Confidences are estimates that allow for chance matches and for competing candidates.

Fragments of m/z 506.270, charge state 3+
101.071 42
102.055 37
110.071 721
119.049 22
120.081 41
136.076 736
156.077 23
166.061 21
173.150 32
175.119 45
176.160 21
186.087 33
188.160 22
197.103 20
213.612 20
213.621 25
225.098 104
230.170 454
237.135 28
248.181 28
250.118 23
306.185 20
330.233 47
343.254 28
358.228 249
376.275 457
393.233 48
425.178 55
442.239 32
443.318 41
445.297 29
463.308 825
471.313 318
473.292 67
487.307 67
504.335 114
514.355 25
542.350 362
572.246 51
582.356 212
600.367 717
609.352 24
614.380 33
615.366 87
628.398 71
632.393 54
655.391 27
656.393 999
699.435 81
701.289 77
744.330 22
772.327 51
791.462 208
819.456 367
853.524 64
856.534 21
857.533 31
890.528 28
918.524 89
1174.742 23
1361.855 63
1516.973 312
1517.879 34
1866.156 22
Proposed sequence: HSEAFEALQQK(+229.16) (99%)
Monoisotopic mass: 1515.7884 Da | Cleavages seen: 8 of 10 | Protein match: Cytoskeleton-associated protein 4 (CKAP4, Q07065) | Position in protein: 395-405 | Protein's organism: Homo sapiens | Observed mass: 1515.788 Da
Assignments: {"101.071": "Imm-Q", "102.055": "Imm-E", "110.071": "Imm-H", "120.081": "Imm-F", "197.103": "a2", "225.098": "b2", "230.170": "whole tag", "376.275": "y1", "425.178": "b4", "487.307": "y2-NH3", "504.335": "y2", "572.246": "b5", "614.380": "y3-H2O", "615.366": "y3-NH3", "632.393": "y3", "701.289": "b6", "744.330": "a7", "772.327": "b7"}

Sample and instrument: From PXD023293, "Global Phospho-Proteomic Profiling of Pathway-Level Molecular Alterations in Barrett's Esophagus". The sample derives from Homo sapiens. Conditions of this sample: material: esophageal biopsy; multiplexed: Barrett's esophagus, paired adjacent normal and non-Barrett's control biopsies. Enzymatic digestion was performed using trypsin. For these measurements the instrument was Q Exactive HF-X. Where isotope peaks gave a fragment's charge, it was converted to its singly charged m/z.